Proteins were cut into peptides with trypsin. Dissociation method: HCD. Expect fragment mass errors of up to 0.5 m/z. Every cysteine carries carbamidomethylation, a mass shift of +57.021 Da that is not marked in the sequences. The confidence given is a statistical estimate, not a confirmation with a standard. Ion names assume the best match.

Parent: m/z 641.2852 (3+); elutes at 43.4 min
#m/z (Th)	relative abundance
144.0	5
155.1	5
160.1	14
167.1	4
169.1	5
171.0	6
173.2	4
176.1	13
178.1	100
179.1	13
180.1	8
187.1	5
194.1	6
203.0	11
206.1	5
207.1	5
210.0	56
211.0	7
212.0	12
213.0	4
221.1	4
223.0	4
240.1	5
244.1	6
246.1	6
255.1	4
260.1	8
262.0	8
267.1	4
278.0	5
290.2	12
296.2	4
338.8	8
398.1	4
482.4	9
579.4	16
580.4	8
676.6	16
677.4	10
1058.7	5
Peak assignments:
482.4: y4
579.4: y5
290.2: y5²⁺
676.6: y6
338.8: y6²⁺
244.1: b2
255.1: y2-NH3
580.4: y5 iso1
Candidate: DQPAASDSDDDEPPPLPR (prob. 0.60)